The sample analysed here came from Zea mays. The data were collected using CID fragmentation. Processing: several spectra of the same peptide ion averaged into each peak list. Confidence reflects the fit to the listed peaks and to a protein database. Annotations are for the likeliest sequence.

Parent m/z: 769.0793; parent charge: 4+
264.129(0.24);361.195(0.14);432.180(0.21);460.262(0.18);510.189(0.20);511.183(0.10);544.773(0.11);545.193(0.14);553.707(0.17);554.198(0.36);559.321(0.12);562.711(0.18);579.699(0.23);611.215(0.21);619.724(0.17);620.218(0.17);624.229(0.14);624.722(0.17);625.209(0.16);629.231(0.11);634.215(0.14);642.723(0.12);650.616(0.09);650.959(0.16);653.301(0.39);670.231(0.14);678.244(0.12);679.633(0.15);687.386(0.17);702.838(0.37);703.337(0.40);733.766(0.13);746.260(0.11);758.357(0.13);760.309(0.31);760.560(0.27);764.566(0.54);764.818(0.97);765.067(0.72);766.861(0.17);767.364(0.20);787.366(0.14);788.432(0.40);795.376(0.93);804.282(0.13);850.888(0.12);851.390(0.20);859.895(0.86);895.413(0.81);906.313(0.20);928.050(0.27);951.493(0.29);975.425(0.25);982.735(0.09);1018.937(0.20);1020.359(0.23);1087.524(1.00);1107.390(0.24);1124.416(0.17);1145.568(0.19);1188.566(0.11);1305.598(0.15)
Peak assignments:
m/z 264.129: a2+
m/z 361.195: y2+
m/z 460.262: y3+
m/z 510.189: b8-H2O++
m/z 544.773: y8++
m/z 553.707: b9-H2O++
m/z 554.198: b9-NH3++
m/z 559.321: y4+
m/z 562.711: b9++
m/z 634.215: b10-NH3++
m/z 642.723: b10++
m/z 650.616: y16+++
m/z 650.959: y16+++ iso1
m/z 653.301: y10++
m/z 678.244: b11++
m/z 679.633: y17+++
m/z 687.386: y5+
m/z 702.838: y11++
m/z 703.337: y11++ iso1
m/z 733.766: b12-H2O++
m/z 758.357: y12-NH3++
m/z 764.566: parent-H2O++++
m/z 764.818: parent-NH3++++
m/z 765.067: parent-NH3++++ iso1
m/z 766.861: y12++
m/z 767.364: y12++ iso1
m/z 788.432: y6+
m/z 795.376: y13++
m/z 804.282: b6-H2O+
m/z 850.888: y14-H2O++
m/z 851.390: y14-NH3++
m/z 859.895: y14++
m/z 895.413: y15++
m/z 906.313: b7-NH3+
m/z 928.050: y23+++
m/z 951.493: y7+
m/z 975.425: y16++
m/z 1018.937: y17++
m/z 1020.359: b8-NH3+
m/z 1107.390: b9-NH3+
m/z 1124.416: b9+
m/z 1145.568: y9+
m/z 1305.598: y10+
Match: QYYDHDTNSC[+57.0215]AEGQVC[+57.0215]GHYTQVVWR
Confidence: 99%
Modified residues: carbamidomethylation on C10 and carbamidomethylation on C16
Formula: C131H185N39O44S2
Share of listed intensity explained: 76%
Order not fixed by the main ion series: Q1-Y2, Y3-N8, W24-R25